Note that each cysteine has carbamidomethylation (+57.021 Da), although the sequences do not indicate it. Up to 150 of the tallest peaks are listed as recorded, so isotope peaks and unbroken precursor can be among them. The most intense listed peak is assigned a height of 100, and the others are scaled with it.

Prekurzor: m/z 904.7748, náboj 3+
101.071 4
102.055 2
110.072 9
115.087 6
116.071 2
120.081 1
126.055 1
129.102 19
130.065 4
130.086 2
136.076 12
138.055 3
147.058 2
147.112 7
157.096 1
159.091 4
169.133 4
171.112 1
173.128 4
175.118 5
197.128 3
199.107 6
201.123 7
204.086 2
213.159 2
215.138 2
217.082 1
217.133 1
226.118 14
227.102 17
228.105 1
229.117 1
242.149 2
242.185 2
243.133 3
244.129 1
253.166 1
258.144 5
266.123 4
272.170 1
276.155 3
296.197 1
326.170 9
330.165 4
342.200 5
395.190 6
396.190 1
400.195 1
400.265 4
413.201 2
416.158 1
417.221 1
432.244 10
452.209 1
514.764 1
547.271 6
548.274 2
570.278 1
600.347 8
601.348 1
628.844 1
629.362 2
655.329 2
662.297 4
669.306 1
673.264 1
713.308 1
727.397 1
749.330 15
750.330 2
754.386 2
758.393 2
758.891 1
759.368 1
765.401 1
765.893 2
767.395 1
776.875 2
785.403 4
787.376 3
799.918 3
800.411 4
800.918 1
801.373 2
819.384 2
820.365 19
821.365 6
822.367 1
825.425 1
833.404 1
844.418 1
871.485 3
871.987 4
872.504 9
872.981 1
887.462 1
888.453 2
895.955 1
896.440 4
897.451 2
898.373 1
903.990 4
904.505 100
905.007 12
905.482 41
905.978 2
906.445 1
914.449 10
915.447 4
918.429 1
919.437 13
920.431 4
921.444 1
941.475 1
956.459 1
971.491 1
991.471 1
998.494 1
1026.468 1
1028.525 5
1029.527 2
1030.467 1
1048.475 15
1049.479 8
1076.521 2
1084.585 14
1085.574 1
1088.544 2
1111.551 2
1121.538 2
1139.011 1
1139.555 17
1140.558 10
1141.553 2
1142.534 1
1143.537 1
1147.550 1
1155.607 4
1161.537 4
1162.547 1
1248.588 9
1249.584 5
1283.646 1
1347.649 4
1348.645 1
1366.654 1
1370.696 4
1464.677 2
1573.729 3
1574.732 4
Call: IKALEDDEPQPEVSLEVASDN(+0.98)GVEK
Conf.: confident, 99%
PTMs: deamidation on N21
Monoisotopic mass: 2711.3025 Da
Species: Homo sapiens
Precursor neutral mass: 2711.303 Da
Peak assignments:
* 147.112 = y1
* 276.155 = y2
* 432.244 = y4
* 547.271 = y5
* 662.297 = y6
* 749.330 = y7
* 820.365 = y8
* 919.437 = y9
* 1048.475 = y10
* 1248.588 = y12
* 1347.649 = y13
* 787.376 = y15^2
* 242.185 = b2
* 785.403 = b7
* 914.449 = b8
* 1139.555 = b10
* 570.278 = b10^2
* 129.102 = y1-H2O
* 130.086 = y1-NH3
* 258.144 = y2-H2O
* 130.065 = y2-NH3^2
* 1030.467 = y10-H2O
* 1143.537 = y11-H2O
* 296.197 = b3-NH3
* 767.395 = b7-H2O
* 896.440 = b8-H2O
* 1121.538 = b10-H2O
* 326.170 = PEV internal
* 330.165 = SLE internal
* 342.200 = LEV internal
* 413.201 = PEVS internal
* 452.209 = EPQP internal
* 655.329 = PEVSLE internal
* 101.071 = imm. Q
* 102.055 = imm. E
* 548.274 = y5 isotope
* 750.330 = y7 isotope
* 821.365 = y8 isotope
* 822.367 = y8 2nd isotope
* 897.451 = b8-H2O isotope
* 915.447 = b8 isotope
* 1049.479 = y10 isotope
* 1140.558 = b10 isotope
* 1141.553 = b10 2nd isotope
* 1249.584 = y12 isotope
* 1348.645 = y13 isotope

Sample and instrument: Material from Homo sapiens was analysed. The sample: material: ejaculated spermatozoa. The proteins were cleaved with trypsin. Frag. method: HCD.